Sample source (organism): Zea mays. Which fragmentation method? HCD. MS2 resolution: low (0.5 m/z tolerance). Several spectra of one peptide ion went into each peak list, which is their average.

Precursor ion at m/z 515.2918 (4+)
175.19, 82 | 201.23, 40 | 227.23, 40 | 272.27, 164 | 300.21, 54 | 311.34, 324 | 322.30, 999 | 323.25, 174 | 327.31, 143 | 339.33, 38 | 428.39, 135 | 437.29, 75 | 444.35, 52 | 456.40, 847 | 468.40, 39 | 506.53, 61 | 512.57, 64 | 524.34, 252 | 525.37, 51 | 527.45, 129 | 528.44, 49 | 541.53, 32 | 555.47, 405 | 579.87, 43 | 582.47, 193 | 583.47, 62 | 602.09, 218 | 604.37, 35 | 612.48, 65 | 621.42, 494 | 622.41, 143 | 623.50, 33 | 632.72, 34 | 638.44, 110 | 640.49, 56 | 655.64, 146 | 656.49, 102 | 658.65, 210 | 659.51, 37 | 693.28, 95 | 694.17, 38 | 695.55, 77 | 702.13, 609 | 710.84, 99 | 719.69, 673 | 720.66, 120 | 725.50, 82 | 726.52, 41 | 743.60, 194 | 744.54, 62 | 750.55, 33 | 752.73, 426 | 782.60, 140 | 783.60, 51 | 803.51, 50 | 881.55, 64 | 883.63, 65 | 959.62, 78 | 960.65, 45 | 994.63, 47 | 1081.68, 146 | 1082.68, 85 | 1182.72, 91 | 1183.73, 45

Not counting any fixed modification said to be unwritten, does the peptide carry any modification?
No modifications to list.

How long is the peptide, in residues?
Length: 18 residues.

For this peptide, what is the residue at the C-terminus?
It is arginine (R).

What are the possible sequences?
RGIEVTSISRPIKPSDFR
Conf.: near certain, 99%
Runners-up: n/a

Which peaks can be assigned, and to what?
ion	m/z
y1	175.19
y5^2	311.34
y2	322.30
b3	327.31
a4	428.39
y3	437.29
b4	456.40
y4	524.34
y4 isotope	525.37
a5	527.45
b5	555.47
y10^2	602.09
y5-17	604.37
y5	621.42
y5 isotope	622.41
b6-18	638.44
b12^2	655.64
y11^2	658.65
y12^2	702.13
b13^2	719.69
b7-18	725.50
b7	743.60
b7 isotope	744.54
y13^2	752.73
y8	959.62
y8 isotope	960.65
b10-18	1081.68
b10-18 isotope	1082.68

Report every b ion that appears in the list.
b3, b4, b5, b7, b12 and b13.